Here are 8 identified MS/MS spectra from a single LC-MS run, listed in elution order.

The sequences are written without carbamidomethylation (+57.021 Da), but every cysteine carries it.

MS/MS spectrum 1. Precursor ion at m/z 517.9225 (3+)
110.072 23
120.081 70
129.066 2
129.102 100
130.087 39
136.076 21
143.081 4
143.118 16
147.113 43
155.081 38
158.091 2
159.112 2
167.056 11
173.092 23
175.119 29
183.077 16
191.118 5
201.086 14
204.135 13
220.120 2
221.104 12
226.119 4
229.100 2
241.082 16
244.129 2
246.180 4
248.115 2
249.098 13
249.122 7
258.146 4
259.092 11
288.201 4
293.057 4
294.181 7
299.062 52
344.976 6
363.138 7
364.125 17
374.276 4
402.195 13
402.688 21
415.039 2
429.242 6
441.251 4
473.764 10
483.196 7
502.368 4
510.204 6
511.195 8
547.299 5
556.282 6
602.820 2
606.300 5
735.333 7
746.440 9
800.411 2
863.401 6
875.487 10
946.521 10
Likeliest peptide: EAEEFAEEDKKVK
Conf.: almost certain
Calculated monoisotopic mass: 1550.7464 Da | Bond coverage: 9 of 12
Peak labels: 129.102 is y1-H2O, 120.081 is imm F, 147.113 is y1, 130.087 is y1-NH3, 173.092 is a2, 183.077 is b2-H2O, 201.086 is b2, 946.521 is y8, 875.487 is y7, 473.764 is y8++, 746.440 is y6, 429.242 is y7-H2O++, 547.299 is y9++, 502.368 is y4, 246.180 is y2, 374.276 is y3, 602.820 is y10-H2O++

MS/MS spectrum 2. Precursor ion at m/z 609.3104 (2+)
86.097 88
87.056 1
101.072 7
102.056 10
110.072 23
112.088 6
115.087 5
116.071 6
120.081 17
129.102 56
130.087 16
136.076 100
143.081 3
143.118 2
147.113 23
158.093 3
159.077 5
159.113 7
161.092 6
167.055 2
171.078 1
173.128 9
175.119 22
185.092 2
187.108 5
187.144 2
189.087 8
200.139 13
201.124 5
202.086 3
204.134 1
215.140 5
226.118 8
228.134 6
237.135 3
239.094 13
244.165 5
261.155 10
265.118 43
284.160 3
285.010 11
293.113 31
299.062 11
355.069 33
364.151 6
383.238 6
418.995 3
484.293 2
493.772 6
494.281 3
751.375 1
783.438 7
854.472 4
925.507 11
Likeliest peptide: YEAAGELTHVK
Conf.: almost certain
Calculated monoisotopic mass: 1216.6088 Da | Bond coverage: 6 of 10
Peak labels: 136.076 is imm Y, 86.097 is imm L/I, 129.102 is y1-H2O, 265.118 is a2, 293.113 is b2, 147.113 is y1, 110.072 is imm H, 130.087 is y1-NH3, 925.507 is y9, 102.056 is imm E, 783.438 is y7, 383.238 is y3, 364.151 is b3, 215.140 is internal-LT, 115.087 is internal-AA-CO, 854.472 is y8, 237.135 is internal-HV, 143.081 is internal-AA, 187.144 is internal-LT-CO, 484.293 is y4

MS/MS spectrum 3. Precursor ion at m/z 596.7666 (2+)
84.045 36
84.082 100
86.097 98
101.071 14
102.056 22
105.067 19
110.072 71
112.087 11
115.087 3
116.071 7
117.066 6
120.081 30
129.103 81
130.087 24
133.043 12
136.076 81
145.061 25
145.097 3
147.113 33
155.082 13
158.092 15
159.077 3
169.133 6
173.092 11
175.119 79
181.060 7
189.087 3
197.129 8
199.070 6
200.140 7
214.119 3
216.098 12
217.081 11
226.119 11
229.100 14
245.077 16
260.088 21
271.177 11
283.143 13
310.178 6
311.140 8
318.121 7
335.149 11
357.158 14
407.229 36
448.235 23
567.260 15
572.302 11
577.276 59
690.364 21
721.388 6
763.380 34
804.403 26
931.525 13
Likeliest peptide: SGDENIELCR
Conf.: almost certain
Calculated monoisotopic mass: 1191.5190 Da | Bond coverage: 8 of 9
Peak labels: 86.097 is imm L/I, 175.119 is y1, 577.276 is y4, 84.045 is imm E-H2O, 804.403 is y6, 145.061 is b2, 448.235 is y3, 102.056 is imm E, 260.088 is b3, 690.364 is y5, 158.092 is y1-NH3, 133.043 is imm C(cam), 335.149 is y2, 112.087 is imm R-NH3, 318.121 is y2-NH3, 117.066 is a2

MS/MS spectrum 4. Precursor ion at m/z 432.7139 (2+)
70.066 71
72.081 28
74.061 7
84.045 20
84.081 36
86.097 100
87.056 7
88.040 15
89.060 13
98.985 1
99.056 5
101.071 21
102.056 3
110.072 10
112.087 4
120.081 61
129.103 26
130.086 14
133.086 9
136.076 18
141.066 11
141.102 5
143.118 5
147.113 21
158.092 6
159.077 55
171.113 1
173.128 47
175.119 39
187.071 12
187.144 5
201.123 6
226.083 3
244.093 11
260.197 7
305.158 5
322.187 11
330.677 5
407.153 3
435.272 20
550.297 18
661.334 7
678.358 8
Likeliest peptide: DAQDLFR
Conf.: almost certain
Calculated monoisotopic mass: 863.4137 Da | Bond coverage: 5 of 6
Peak labels: 86.097 is imm L/I, 120.081 is imm F, 159.077 is a2, 175.119 is y1, 101.071 is imm Q, 435.272 is y3, 84.045 is imm Q-NH3, 550.297 is y4, 88.040 is a1, 187.071 is b2, 322.187 is y2, 244.093 is internal-QD, 678.358 is y5, 661.334 is y5-NH3, 158.092 is y1-NH3, 330.677 is y5-H2O++, 305.158 is y2-NH3, 112.087 is imm R-NH3

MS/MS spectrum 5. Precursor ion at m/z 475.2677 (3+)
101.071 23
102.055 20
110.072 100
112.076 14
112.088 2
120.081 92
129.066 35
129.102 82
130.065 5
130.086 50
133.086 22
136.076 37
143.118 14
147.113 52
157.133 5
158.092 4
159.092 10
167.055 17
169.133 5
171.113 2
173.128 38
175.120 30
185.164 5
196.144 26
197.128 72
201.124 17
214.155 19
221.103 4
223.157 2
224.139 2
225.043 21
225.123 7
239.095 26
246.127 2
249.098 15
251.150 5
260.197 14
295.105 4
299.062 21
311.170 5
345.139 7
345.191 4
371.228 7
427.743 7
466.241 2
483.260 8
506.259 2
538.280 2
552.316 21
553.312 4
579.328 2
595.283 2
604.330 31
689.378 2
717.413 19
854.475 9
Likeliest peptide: QISLQHLGSEALK
Conf.: highly likely
Calculated monoisotopic mass: 1422.7831 Da | Bond coverage: 5 of 12
Peak labels: 110.072 is imm H, 129.102 is y1-H2O, 147.113 is y1, 130.086 is y1-NH3, 604.330 is y6, 101.071 is a1, 552.316 is b5-H2O, 102.055 is imm E, 214.155 is a2, 717.413 is y7, 260.197 is y2, 854.475 is y8, 483.260 is y9-NH3++, 225.123 is b2-NH3, 345.139 is internal-GSEA, 427.743 is y8++, 311.170 is b3-H2O, 345.191 is b6-H2O++, 224.139 is b2-H2O, 466.241 is internal-SLQH, 538.280 is b10-H2O++, 689.378 is b6-H2O

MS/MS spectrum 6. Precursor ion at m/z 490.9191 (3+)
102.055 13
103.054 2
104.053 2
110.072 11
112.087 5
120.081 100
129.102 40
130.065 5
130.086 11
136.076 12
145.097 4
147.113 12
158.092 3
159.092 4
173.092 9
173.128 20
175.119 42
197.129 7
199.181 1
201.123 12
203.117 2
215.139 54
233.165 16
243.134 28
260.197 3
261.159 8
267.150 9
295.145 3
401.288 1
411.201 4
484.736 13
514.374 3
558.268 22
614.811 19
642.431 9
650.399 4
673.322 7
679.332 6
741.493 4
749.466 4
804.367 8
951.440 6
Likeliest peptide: LEIFFMEETRR
Conf.: almost certain
Calculated monoisotopic mass: 1469.7337 Da | Bond coverage: 6 of 10
Peak labels: 120.081 is imm F, 215.139 is a2, 175.119 is y1, 243.134 is b2, 558.268 is y8++, 614.811 is y9++, 233.165 is internal-IF-CO, 102.055 is imm E, 484.736 is y7++, 267.150 is internal-FF-CO, 804.367 is y6-NH3, 261.159 is internal-IF, 673.322 is y5-NH3, 679.332 is y10++, 951.440 is y7-NH3, 112.087 is imm R-NH3, 411.201 is y6++, 158.092 is y1-NH3, 295.145 is internal-FF, 104.053 is imm M

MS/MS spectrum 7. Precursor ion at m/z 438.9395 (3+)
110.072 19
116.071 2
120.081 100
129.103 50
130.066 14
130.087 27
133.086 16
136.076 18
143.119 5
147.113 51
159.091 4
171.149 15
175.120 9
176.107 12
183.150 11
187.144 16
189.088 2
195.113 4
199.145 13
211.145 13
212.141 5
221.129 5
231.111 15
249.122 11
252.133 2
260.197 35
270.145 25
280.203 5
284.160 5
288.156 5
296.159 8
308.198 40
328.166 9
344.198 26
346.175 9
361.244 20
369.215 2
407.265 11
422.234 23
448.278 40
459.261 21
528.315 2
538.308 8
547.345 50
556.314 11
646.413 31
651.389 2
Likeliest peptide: FTIPPLVVSTLK
Conf.: almost certain
Calculated monoisotopic mass: 1313.7959 Da | Bond coverage: 9 of 11
Peak labels: 120.081 is imm F, 147.113 is y1, 547.345 is y5, 129.103 is y1-H2O, 308.198 is internal-IPP, 448.278 is y4, 260.197 is y2, 646.413 is y6, 130.087 is y1-NH3, 344.198 is b3-H2O, 270.145 is internal-VST-H2O, 459.261 is b4, 361.244 is y3, 231.111 is b2-H2O, 171.149 is internal-VV-CO, 199.145 is internal-VV, 211.145 is internal-IP, 556.314 is b5, 249.122 is b2, 183.150 is internal-IP-CO, 407.265 is internal-PPLV, 538.308 is b5-H2O, 221.129 is a2, 288.156 is internal-VST, 195.113 is internal-PP, 528.315 is a5, 189.088 is internal-ST, 651.389 is b6-H2O

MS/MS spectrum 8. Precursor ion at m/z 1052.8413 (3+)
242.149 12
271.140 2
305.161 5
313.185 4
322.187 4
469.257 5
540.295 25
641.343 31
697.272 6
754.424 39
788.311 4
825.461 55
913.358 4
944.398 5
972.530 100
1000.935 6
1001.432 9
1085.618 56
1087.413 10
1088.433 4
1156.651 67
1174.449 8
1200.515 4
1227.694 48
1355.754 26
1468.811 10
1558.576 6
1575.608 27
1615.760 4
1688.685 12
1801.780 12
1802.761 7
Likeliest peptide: GENTSSSSETHVEDDILQAAIFALTAFFR
Conf.: highly likely
Calculated monoisotopic mass: 3155.5047 Da | Bond coverage: 13 of 28
Peak labels: 972.530 is y8, 1156.651 is y10, 1085.618 is y9, 825.461 is y7, 1227.694 is y11, 754.424 is y6, 641.343 is y5, 1575.608 is b15, 1355.754 is y12, 540.295 is y4, 242.149 is internal-LQ, 1688.685 is b16, 1801.780 is b17, 1001.432 is b19++ M+1, 1000.935 is b19++, 1558.576 is b15-NH3, 469.257 is y3, 305.161 is y2-NH3, 788.311 is b15++, 322.187 is y2, 271.140 is internal-QAA

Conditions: Sample organism: Arabidopsis thaliana. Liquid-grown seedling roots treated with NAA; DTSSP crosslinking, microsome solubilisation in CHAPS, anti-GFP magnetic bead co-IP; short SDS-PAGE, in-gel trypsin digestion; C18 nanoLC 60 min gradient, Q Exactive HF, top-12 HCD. Recorded for this sample: strain: Col-0; material: roots; treatment: naphthyl acetic acid; dose: 5 µM; time: 3 days after treatment (17 days growth); medium: 0.3x Murashige and Skoog, 1% sucrose, liquid; extract: anti-GFP co-immunoprecipitation of crosslinked microsomes. The digesting enzyme was trypsin.